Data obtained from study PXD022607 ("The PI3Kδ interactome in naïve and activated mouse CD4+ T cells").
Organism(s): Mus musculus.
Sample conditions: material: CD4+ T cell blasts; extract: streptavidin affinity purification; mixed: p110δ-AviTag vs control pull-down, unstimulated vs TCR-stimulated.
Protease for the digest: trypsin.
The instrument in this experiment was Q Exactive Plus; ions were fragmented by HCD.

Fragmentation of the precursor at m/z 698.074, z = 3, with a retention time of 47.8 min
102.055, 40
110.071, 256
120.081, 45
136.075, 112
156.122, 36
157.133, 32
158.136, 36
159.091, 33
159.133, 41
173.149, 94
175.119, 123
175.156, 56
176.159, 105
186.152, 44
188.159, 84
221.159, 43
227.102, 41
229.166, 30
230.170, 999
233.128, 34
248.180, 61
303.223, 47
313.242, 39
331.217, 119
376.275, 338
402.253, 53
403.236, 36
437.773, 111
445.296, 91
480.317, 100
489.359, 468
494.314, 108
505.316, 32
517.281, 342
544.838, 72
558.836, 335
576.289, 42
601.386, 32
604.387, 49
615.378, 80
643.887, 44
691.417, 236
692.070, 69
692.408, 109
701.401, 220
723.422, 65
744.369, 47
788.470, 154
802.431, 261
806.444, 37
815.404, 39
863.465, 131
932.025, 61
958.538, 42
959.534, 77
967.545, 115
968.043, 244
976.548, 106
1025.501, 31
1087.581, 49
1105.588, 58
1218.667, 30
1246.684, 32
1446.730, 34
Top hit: [TMT6plex]-TADK[TMT6plex]IELGDSDLK[TMT6plex] - very high
PTMs: a TMT 6/10/11-plex tag on the N-terminus, a TMT 6/10/11-plex tag on K4 and a TMT 6/10/11-plex tag on K13
Elemental formula: C83[13C]12H161N18[15N]3O30
Calculated mass: 2091.2032 Da
Bonds covered: 12 of 12
From protein: Nuclear factor related to kappa-B-binding protein (Nfrkb, Q6PIJ4)
Location: 246-258
Taxon: Mus musculus
Order not fixed by the main ion series: none
Marked peaks: 376.275 (y(1)), 489.359 (y(2)), 604.387 (y(3)), 691.417 (y(4)), 806.444 (y(5)), 863.465 (y(6)), 976.548 (y(7)), 1105.588 (y(8)), 1218.667 (y(9)), 788.470 (y(10)++), 331.217 (b(1)), 402.253 (b(2)), 517.281 (b(3)), 437.773 (b(4)++), 494.314 (b(5)++), 558.836 (b(6)++), 615.378 (b(7)++), 643.887 (b(8)++), 701.401 (b(9)++), 802.431 (b(11)++), 958.538 (y(7)-H2O), 1087.581 (y(8)-H2O), 303.223 (a(1)), 692.070 (precursor-H2O+++), 102.055 (Imm-E), 230.170 (whole tag), 692.408 (precursor-H2O+++ isotope)